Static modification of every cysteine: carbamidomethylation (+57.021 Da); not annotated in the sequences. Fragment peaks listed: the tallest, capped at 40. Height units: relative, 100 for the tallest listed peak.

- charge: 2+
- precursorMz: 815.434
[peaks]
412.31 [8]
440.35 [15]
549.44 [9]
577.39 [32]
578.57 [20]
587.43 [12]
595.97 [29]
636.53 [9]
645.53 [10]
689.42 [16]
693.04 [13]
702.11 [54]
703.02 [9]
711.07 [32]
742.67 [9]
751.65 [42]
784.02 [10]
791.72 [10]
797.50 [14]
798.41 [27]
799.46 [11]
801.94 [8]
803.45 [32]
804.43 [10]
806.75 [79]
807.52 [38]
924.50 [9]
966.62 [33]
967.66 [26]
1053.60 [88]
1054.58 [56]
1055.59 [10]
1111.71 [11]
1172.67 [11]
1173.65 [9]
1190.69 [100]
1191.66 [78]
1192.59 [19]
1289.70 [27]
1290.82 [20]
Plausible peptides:
* KVLVHSYNGIQSER, probability 0.99
Chemical formula: C71H116N22O22
Theoretical neutral mass: 1628.8635 Da
Share of listed intensity explained: 78%
Cleavages seen: 9 of 13
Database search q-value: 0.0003
Observed mass: 1628.853 Da
Stretches of unproven order: G9-I10, Q11-R14
Annotation:
412.31,a4
440.35,b4
549.44,a5
577.39,b5
595.97,y10++
636.53,a6 or y11-H2O++
645.53,y11++
689.42,y6
693.04,y12-H2O++
702.11,y12++
751.65,y13++
803.45,y7
804.43,y7 isotope
806.75,prec-H2O++
924.50,b8-NH3
966.62,y8
967.66,y8 isotope
1053.60,y9
1054.58,y9 isotope
1111.71,b10
1172.67,y10-H2O
1173.65,y10-H2O isotope
1190.69,y10
1191.66,y10 isotope
1289.70,y11
1290.82,y11 isotope

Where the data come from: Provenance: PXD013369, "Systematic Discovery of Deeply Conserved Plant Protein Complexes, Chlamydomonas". The sample is from Chlamydomonas reinhardtii. Experimental condition: run type: fraction series; strain: UTEX 2337 (cell wall-less); material: whole cells; extract: nuclear extract (CelLytic PN kit); method: size exclusion fractionation (BioSep-SEC-s4000), Orbitrap Fusion; fraction: 34. Proteolysis: trypsin. Fragment m/z values are accurate only to about 0.5.